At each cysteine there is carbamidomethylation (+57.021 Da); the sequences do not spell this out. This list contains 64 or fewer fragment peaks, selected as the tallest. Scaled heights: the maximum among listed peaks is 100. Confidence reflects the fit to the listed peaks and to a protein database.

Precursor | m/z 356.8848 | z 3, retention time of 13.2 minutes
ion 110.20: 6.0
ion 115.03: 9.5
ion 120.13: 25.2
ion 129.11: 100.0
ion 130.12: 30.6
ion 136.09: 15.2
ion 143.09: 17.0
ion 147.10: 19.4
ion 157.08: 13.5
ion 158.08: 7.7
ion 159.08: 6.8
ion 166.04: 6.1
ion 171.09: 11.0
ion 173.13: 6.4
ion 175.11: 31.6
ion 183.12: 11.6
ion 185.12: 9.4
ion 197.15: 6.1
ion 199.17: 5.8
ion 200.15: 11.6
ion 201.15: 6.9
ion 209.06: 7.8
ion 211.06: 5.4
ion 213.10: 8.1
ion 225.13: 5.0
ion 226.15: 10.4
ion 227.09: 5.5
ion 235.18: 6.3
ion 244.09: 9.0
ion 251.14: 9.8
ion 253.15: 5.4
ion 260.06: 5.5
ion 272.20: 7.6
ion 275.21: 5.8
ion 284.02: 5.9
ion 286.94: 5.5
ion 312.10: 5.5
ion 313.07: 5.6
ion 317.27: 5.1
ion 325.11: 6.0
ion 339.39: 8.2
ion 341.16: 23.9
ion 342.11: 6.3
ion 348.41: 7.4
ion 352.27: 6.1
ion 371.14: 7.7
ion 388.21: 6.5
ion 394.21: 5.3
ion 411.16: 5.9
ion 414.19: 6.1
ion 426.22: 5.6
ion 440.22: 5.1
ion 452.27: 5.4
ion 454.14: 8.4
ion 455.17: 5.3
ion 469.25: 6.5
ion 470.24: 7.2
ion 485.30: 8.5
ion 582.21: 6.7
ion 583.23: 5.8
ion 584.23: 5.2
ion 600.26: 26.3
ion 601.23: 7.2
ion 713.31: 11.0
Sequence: VGLAKPDQLK
Estimated probability: 99%
Mods: none
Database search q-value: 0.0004
Protein match: Eukaryotic translation initiation factor eIF1 (eIF1, Q9VZS3)
Protein's organism: Drosophila melanogaster
Measured neutral mass: 1067.633 Da
Residues the ladder does not order: V1-G2, L3-K5, P6-D7
Annotated peaks:
a2 or y1-18: 129.11
y1: 147.10
b2: 157.08
b5-18(2+): 226.15
y2: 260.06
b4 or b7(2+): 341.16
y3: 388.21
b5: 469.25
y9(2+) or y4-18: 485.30
y5: 600.26
y5 13C: 601.23

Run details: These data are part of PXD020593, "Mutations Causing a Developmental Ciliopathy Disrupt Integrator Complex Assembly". Organisms in this study: Drosophila melanogaster and Homo sapiens. The study identifies INTS13 germline variants in families with an oral-facial-digital ciliopathy and tests how they affect Integrator complex assembly. These runs are affinity pull-downs from nuclear extracts of S2 cells expressing tagged wild-type INTS13, the two patient-derived INTS13 variants, or INTS15, compared with control pull-downs, to identify co-purifying Integrator subunits. Sample details: strain: S2. The proteins underwent trypsin digestion. The peptides were measured on Orbitrap Fusion. MS2 resolution: low (0.5 m/z tolerance).